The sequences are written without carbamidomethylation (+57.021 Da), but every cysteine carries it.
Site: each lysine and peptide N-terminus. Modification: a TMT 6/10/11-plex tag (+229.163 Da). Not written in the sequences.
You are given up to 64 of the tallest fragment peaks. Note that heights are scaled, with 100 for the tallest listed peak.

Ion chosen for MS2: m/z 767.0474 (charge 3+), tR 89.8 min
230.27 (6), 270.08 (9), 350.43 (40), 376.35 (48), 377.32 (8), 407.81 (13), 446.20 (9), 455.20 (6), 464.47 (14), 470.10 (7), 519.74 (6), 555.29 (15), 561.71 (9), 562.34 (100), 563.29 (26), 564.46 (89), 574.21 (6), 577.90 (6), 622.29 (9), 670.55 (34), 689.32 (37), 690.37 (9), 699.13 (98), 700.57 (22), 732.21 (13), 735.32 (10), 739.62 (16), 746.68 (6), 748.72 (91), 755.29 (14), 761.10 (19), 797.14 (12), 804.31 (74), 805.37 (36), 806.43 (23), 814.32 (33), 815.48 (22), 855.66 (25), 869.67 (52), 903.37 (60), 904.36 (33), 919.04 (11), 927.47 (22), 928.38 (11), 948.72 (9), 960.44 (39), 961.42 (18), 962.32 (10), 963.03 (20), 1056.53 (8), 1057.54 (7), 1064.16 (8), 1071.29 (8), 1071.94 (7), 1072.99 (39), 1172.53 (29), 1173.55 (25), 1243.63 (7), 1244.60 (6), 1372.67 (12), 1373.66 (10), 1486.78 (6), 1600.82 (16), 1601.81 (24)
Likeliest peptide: SEQDDVGPDAELDHWK 99%
Elemental formula: C94[13C]8H153N23[15N]2O35 | Matched intensity: 77% | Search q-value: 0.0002 | Taxon: Paratrimastix pyriformis | Measured neutral mass: 2298.120 Da
Peaks accounted for: 562.34 [y2]; 699.13 [y10(2+)]; 748.72 [y11(2+)]; 564.46 [y7(2+)]; 804.31 [b5]; 903.37 [b6]; 869.67 [b14(2+)]; 376.35 [y1]; 350.43 [y3(2+)]; 960.44 [b7]; 689.32 [b4]; 805.37 [b5 M+1]; 670.55 [y9(2+)]; 814.32 [y4]; 904.36 [b6 M+1]; 1172.53 [b9]; 563.29 [y2 M+1]; 1173.55 [b9 M+1]; 927.47 [y5]; 815.48 [y4 M+1]; 761.10 [prec-18(3+)]; 961.42 [b7 M+1]; 1600.82 [b13]; 464.47 [y5(2+)]; 407.81 [y4(2+)]; 1372.67 [b11]; 928.38 [y5 M+1]; 1373.66 [b11 M+1]; 446.20 [b2]; 622.29 [b10(2+) or y8(2+)]; 690.37 [b4 M+1]; 377.32 [y1 M+1]; 1056.53 [y6]; 1243.63 [b10]; 574.21 [b3]; 577.90 [b9-18(2+)]; 1244.60 [b10 M+1]

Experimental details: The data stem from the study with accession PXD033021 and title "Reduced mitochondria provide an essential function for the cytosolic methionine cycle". The sample derives from Paratrimastix pyriformis. Sample details: material: cells; tmt channels: differential centrifugation subcellular fractions (LOPIT). Proteolytic enzyme: trypsin. Instrument: Orbitrap Fusion (fragmentation by CID). MS2 resolution: low (0.5 m/z tolerance).